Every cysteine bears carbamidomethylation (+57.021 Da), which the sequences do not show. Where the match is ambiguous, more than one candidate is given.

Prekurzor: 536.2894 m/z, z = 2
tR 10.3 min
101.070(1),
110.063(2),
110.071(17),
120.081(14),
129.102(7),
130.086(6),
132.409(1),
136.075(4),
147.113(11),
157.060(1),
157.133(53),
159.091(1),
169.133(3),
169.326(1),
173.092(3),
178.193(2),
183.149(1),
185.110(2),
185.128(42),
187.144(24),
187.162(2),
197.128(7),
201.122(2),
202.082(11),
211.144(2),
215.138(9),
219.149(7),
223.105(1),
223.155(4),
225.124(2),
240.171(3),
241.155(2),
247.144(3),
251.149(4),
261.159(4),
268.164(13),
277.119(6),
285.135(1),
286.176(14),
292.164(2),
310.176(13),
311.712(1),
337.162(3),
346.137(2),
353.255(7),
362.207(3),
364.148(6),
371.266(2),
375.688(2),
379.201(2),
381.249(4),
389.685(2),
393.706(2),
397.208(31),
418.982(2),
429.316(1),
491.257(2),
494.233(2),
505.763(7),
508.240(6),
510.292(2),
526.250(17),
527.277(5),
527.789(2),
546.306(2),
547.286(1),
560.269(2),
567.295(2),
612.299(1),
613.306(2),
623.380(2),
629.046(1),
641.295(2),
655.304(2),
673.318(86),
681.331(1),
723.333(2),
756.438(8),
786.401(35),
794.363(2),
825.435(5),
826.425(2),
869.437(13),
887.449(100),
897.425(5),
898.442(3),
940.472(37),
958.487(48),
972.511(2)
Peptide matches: {"LATLFESYK": "99%"}
Mods: none
Molecular formula: C51H78N10O15
Calculated mass: 1070.5648 Da
Precursor error: -0.5 ppm
Matched intensity: 80%
Bonds covered: 8 of 8
Observed mass: 1070.564 Da
Order not fixed by the main ion series: none
Marked peaks:
m/z 120.081: F immonium
m/z 129.102: y1-H2O
m/z 130.086: y1-NH3
m/z 136.075: Y immonium
m/z 147.113: y1
m/z 157.133: a2
m/z 173.092: internal AT
m/z 185.128: b2
m/z 187.144: internal TL-CO
m/z 197.128: internal TL-H2O
m/z 215.138: internal TL
m/z 261.159: internal LF
m/z 268.164: b3-H2O
m/z 277.119: internal FE
m/z 286.176: b3
m/z 292.164: y2-H2O
m/z 310.176: y2
m/z 337.162: y5²⁺
m/z 346.137: internal FES-H2O
m/z 362.207: internal TLF
m/z 364.148: internal FES
m/z 379.201: y3-H2O
m/z 381.249: b4-H2O
m/z 393.706: y6²⁺
m/z 397.208: y3
m/z 508.240: y4-H2O
m/z 526.250: y4
m/z 655.304: y5-H2O
m/z 673.318: y5
m/z 786.401: y6
m/z 869.437: y7-H2O
m/z 887.449: y7
m/z 940.472: y8-H2O
m/z 958.487: y8

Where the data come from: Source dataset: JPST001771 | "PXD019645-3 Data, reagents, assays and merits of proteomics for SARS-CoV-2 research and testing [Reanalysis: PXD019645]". The sample: material: cells. The protease here was trypsin. These spectra were measured on Orbitrap Fusion Lumos.